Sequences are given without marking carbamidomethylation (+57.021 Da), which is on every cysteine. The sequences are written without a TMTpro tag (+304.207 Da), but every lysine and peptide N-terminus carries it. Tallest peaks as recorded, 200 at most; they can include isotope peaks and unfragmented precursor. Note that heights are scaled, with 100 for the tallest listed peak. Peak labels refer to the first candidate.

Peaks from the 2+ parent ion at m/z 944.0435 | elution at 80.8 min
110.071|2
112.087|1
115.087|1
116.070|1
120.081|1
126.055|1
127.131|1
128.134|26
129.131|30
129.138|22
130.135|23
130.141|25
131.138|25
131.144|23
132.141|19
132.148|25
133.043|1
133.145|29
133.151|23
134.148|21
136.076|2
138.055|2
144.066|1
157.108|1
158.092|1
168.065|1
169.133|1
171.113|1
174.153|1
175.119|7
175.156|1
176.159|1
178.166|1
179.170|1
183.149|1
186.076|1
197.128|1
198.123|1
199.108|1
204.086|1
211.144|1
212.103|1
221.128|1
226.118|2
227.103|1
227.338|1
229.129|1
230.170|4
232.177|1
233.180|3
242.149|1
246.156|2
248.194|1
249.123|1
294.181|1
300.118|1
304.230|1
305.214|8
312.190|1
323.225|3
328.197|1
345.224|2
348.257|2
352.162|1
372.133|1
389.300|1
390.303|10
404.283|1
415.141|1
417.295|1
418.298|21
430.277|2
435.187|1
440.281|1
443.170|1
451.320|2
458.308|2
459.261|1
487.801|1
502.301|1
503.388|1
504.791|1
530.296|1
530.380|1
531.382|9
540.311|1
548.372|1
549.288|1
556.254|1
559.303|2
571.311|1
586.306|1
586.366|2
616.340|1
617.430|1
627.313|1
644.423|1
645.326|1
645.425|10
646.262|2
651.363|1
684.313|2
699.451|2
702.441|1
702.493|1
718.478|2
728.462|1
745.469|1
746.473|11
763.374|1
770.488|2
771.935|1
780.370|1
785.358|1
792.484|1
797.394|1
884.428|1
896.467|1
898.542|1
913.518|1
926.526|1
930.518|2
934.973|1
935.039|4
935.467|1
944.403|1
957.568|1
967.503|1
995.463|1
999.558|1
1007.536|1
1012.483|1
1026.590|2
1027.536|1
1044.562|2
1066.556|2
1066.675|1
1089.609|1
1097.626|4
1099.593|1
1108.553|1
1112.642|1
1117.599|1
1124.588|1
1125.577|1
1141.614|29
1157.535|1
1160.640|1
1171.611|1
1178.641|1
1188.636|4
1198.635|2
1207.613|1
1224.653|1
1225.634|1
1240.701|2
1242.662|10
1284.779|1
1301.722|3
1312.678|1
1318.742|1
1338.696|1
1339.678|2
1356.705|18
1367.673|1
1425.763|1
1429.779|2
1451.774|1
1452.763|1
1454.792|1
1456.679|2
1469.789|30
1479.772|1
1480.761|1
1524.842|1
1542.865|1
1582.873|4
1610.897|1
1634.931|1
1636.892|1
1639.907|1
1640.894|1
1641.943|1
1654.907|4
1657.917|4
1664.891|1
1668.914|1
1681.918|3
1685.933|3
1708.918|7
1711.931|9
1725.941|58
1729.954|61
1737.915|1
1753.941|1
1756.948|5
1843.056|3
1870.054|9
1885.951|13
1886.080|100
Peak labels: 175.119 y1 +R; 246.156 y2 +A; 345.224 y3 +V; 458.308 y4 +I; 586.366 y5 +Q; 699.451 y6 +L; 770.488 y7 +A; 930.518 y8 +C; 1044.562 y9 +N; 1141.614 y10 +P; 571.311 y10^2; 1242.662 y11 +T; 1356.705 y12 +N; 1469.789 y13 +L; 418.298 b1 +I; 531.382 b2 +L; 645.425 b3 +N; 746.473 b4 +T; 957.568 b6 +PN; 1117.599 b7 +C; 1188.636 b8 +A; 1301.722 b9 +L; 1429.779 b10 +Q; 1542.865 b11 +I; 1641.943 b12 +V; 157.108 y1-18; 158.092 y1-17; 229.129 y2-17; 328.197 y3-17; 1027.536 y9-17; 1124.588 y10-17; 1224.653 y11-18; 1225.634 y11-17; 1338.696 y12-18; 1339.678 y12-17; 1451.774 y13-18; 1452.763 y13-17; 728.462 b4-18; 1099.593 b7-18; 1171.611 b8-17; 1524.842 b11-18; 390.303 a1; 503.388 a2; 617.430 a3; 718.478 a4; 1089.609 a7; 1160.640 a8; 935.039 p-18^2; 372.133 int PNC; 443.170 int PNCA; 556.254 int PNCAL; 684.313 int PNCALQ; 112.087 imm(R-17); 133.043 imm(C(cam)); 305.214 intact tag; 127.131 reporter ion; 128.134 reporter ion; 129.131 reporter ion; 129.138 reporter ion; 130.135 reporter ion; 130.141 reporter ion; 131.138 reporter ion; 131.144 reporter ion; 132.141 reporter ion; 132.148 reporter ion; 133.145 reporter ion; 133.151 reporter ion; 134.148 reporter ion
Best match: ILNTPNCALQIVAR [99%]
PTMs: only the fixed ones; Monoisotopic mass: 1886.0732 Da; Explained intensity: 57%; Bonds covered: 13 of 13; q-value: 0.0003; Taxon: Rattus norvegicus; Precursor neutral mass: 1886.072 Da; Order not fixed by the main ion series: none

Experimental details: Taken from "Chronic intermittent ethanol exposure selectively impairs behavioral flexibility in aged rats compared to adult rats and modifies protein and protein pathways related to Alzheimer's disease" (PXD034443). Species: Rattus norvegicus. Experimental condition: material: hippocampus; time: aged (70 weeks old at start); tmt mix: ethanol gavage and water gavage rats; fraction: 18. enzyme=trypsin. Acquisition was done on Q Exactive HF.